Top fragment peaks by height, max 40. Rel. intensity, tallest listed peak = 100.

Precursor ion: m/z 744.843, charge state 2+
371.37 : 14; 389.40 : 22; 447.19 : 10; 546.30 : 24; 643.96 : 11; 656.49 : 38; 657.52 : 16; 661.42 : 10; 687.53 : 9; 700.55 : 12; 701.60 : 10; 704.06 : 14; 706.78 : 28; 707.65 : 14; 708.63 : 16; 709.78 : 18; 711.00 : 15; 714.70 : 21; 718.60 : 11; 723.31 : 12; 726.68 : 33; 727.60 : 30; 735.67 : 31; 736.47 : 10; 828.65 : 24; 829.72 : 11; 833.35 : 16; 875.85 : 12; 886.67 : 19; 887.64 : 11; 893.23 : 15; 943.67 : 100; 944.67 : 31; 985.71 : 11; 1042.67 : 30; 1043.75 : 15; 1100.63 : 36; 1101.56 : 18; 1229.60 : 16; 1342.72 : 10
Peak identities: 389.40 is y(3) +ELK | 656.49 is y(6) +PAV | 828.65 is y(7) +D[Carbamidomethyl] | 943.67 is y(8) +D | 1042.67 is y(9) +V | 643.96 is y(11)^2+ +DE | 447.19 is b(4) | 546.30 is b(5) +V | 661.42 is b(6) +D | 833.35 is b(7) +D[Carbamidomethyl] | 1100.63 is b(10) +PAV | 1229.60 is b(11) +E | 1342.72 is b(12) +L | 371.37 is y(3)-H2O | 735.67 is parent-H2O^2+ | 657.52 is y(6) 13C | 829.72 is y(7) 13C | 944.67 is y(8) 13C | 1043.75 is y(9) 13C | 1101.56 is b(10) 13C
Call: SDDEVDD[Carbamidomethyl]PAVELK
Reliability: 0.75
Runners-up: SDDEVD[Carbamidomethyl]DPAVELK 0.10
These differ only in where the modification sits.
From protein: Collagen alpha-3(VI) chain (COL6A3, P12111)
Measured neutral mass: 1487.671 Da

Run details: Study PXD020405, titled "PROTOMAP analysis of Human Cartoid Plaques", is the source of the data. Origin (species): Homo sapiens. Experimental condition: material: carotid atherosclerotic plaque tissue; clinical group: carotid atherosclerosis; method: SDS-PAGE in-gel tryptic digest, label-free LC-MS/MS; fraction: gel band 1. Digested with trypsin. These are CID spectra. Low-resolution MS/MS; allow 0.5 m/z on fragment masses.